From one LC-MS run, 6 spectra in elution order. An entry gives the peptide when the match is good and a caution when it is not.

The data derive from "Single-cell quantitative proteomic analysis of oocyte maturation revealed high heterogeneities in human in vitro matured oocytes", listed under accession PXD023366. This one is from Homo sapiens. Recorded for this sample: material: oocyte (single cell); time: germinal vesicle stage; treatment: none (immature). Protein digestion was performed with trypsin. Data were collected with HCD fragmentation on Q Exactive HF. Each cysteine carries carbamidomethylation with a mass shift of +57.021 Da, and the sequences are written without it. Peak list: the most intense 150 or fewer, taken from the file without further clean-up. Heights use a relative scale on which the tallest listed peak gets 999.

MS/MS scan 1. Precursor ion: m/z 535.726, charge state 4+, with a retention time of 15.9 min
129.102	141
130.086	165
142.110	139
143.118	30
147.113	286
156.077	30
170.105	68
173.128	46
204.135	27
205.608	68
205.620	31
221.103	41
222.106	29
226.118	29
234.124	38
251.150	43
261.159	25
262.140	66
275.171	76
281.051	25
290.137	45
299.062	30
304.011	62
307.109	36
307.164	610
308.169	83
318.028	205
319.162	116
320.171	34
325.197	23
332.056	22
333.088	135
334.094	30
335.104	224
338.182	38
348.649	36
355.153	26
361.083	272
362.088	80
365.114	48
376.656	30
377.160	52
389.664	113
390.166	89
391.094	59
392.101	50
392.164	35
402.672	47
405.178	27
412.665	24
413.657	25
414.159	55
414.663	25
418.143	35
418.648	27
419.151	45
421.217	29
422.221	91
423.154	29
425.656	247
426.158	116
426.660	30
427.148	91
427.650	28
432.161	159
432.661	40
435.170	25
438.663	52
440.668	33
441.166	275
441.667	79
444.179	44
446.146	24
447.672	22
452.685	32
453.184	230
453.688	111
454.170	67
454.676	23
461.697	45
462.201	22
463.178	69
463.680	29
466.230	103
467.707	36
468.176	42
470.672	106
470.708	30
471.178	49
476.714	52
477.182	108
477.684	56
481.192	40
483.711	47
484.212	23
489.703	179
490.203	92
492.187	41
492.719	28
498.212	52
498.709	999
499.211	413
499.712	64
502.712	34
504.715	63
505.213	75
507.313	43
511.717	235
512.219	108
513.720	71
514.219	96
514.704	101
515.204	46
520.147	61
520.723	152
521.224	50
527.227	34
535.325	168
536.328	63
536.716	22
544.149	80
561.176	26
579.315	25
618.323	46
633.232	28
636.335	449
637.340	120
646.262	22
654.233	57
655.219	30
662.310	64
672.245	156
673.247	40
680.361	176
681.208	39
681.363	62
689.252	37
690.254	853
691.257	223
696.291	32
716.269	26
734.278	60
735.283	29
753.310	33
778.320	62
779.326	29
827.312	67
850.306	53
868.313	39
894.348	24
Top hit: no reliable match

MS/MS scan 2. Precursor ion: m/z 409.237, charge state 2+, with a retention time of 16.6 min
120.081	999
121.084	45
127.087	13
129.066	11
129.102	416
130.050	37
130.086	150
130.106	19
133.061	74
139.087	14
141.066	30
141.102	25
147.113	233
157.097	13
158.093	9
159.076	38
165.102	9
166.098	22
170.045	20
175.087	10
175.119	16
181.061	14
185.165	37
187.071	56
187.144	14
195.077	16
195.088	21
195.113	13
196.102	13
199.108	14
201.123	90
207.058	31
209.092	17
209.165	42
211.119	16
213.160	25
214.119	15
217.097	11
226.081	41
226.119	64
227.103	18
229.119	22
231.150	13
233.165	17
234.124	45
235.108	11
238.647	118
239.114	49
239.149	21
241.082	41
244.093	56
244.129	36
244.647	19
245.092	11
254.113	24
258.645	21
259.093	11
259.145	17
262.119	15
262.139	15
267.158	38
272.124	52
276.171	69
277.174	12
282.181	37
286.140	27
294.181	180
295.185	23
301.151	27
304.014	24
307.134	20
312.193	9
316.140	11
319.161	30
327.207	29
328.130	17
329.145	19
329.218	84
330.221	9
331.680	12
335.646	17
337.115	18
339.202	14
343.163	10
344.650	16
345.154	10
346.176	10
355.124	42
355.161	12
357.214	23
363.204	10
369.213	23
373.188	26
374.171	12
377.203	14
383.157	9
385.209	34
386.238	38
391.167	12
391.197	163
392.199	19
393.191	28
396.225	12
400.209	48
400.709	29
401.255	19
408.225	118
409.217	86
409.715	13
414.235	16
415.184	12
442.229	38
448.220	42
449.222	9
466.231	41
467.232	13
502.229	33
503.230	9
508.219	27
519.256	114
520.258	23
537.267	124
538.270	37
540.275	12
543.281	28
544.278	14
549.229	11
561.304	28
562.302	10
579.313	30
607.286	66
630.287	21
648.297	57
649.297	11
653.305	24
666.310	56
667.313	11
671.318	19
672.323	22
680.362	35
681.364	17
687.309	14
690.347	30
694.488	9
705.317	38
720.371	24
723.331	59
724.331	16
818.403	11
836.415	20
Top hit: no reliable match
Some peaks fit a peptide that may have been co-isolated: FKDLGEENFK/3 at m/z 409.54, with y1 147.113, b2 276.171, y2 294.181, b3 391.197, y3 408.225, y4 537.267, b5 561.304, y5 666.310, b6 690.347, y6 723.331, y7 836.415

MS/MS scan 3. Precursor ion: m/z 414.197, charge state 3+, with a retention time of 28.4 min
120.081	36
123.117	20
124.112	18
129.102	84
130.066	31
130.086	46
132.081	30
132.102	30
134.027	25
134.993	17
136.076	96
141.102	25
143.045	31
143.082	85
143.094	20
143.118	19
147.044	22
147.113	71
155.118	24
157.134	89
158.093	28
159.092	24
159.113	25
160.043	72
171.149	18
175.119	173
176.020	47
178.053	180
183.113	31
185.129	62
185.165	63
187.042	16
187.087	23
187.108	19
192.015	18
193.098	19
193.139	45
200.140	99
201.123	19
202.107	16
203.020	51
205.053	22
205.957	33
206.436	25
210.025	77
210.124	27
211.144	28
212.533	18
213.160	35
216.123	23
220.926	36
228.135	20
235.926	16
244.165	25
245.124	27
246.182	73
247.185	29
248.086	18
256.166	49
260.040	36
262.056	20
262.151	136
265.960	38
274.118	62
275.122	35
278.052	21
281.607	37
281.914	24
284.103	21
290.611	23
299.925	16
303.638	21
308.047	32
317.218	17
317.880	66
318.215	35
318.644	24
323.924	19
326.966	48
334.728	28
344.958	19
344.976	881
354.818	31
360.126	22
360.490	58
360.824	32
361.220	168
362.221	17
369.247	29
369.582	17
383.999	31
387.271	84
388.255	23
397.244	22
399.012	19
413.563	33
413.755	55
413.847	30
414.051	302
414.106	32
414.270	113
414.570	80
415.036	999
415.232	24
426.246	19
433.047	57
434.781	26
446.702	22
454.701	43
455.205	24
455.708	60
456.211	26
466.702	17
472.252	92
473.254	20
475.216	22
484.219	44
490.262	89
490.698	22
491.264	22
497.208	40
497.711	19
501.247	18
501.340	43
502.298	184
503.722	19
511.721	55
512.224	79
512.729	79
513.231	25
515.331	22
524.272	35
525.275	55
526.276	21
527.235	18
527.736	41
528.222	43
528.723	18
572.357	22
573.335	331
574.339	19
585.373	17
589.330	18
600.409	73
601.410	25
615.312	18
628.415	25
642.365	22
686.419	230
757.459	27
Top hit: unknown
Some peaks fit a peptide that may have been co-isolated: AALADVLR/2 at m/z 414.75, with b2 143.082, y1 175.119, b3 256.166, y3 387.271, y4 502.298, y5 573.335, y6 686.419, y7 757.459

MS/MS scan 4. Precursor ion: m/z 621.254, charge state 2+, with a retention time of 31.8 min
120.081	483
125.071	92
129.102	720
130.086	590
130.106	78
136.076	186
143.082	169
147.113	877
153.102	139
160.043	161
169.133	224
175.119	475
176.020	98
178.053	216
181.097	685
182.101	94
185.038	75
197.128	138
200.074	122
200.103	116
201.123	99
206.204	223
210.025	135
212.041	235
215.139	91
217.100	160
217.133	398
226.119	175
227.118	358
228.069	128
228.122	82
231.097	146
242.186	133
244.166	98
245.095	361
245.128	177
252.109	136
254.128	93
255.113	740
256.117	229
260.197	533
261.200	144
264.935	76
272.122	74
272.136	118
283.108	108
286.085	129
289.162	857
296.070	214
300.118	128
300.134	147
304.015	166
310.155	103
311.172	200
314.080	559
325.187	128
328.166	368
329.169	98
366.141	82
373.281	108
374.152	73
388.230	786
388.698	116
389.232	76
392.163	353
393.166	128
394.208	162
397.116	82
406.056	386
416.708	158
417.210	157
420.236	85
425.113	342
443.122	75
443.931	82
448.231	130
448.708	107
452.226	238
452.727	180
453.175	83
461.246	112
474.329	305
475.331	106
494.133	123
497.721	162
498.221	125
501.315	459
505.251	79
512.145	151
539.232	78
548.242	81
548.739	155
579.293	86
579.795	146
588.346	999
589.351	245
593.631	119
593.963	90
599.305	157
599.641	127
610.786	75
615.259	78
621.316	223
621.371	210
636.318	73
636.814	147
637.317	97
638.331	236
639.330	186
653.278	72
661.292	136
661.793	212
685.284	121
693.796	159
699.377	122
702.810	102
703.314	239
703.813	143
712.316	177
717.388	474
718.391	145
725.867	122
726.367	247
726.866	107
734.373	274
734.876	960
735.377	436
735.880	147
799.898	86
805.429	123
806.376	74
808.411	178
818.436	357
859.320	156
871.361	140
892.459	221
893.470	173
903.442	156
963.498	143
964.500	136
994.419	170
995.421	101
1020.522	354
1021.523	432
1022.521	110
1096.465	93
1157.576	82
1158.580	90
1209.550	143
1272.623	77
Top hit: unassigned
Some peaks fit a peptide that may have been co-isolated: M[Oxidation]PFPVNHGASSEDTLLK/3 at m/z 620.31, with y1 147.113, b2 245.095, y2 260.197, y3 373.281, b3 392.163, y4 474.329, y5 589.351, y7 805.429, y8 892.459, y9 963.498, y10 1020.522, y11 1157.576

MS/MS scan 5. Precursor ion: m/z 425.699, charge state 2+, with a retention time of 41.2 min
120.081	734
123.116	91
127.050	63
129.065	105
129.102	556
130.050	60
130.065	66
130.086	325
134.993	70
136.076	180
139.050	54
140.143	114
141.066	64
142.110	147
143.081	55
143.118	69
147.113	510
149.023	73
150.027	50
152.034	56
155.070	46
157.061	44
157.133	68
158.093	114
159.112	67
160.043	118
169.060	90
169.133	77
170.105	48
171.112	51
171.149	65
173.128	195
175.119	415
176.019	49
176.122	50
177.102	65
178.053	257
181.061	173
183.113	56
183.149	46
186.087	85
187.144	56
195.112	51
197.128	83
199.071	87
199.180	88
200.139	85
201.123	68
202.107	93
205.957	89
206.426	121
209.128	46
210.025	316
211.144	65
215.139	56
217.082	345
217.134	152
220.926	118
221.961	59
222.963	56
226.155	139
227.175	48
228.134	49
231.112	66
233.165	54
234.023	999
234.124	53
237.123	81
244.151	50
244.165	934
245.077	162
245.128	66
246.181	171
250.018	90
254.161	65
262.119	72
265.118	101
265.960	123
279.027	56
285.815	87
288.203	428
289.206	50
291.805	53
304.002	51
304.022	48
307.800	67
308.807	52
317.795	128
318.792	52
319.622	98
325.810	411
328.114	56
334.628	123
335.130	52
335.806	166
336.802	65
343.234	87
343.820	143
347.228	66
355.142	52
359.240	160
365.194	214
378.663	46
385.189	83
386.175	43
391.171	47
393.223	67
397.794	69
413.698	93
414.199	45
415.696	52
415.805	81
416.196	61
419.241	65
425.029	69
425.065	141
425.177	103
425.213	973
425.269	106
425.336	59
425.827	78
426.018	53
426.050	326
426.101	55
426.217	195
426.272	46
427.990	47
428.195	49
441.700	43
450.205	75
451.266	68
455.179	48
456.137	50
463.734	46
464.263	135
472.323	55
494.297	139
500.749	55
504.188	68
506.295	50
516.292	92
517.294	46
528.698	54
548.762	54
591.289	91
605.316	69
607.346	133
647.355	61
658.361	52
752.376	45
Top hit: no reliable match

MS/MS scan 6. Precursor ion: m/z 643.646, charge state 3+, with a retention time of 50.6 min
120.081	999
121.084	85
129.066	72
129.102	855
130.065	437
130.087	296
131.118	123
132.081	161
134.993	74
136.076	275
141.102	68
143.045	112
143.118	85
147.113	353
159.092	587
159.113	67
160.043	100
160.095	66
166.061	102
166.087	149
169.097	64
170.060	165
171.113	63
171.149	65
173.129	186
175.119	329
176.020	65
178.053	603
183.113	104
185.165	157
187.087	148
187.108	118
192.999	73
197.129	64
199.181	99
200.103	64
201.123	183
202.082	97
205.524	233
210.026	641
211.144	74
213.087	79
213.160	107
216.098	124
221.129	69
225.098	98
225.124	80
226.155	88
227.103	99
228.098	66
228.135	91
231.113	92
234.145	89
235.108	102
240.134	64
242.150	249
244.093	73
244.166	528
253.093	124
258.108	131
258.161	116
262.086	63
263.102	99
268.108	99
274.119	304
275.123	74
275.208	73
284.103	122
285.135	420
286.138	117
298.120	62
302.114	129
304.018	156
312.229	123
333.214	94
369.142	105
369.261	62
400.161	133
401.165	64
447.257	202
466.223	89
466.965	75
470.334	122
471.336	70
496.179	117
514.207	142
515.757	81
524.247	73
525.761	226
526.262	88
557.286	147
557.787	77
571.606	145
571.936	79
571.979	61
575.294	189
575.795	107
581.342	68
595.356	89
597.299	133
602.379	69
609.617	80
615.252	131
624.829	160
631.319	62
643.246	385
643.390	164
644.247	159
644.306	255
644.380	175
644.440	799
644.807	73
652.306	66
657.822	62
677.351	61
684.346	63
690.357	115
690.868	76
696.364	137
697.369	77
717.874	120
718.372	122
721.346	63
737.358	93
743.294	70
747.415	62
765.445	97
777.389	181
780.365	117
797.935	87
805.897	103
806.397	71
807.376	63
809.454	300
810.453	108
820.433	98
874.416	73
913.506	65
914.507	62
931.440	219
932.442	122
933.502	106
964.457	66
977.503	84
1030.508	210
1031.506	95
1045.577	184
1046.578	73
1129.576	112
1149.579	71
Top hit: DWQEQLVVGHNVSFDR
Conf.: probable
Peak labels:
y1: 175.119
y4: 524.247
y6: 737.358
y7: 874.416
y8: 931.440
y8++: 466.223
y9: 1030.508
y9++: 515.757
y10: 1129.576
b2: 302.114
y12-NH3++: 677.351
y14-NH3++: 805.897
b2-H2O: 284.103
a2: 274.119
int. LVV: 312.229
imm(F): 120.081
imm(W): 159.092
imm(F) 13C: 121.084
imm(W) 13C: 160.095
a2 13C: 275.123
y14-NH3++ 13C: 806.397
y8 13C: 932.442
y9 13C: 1031.506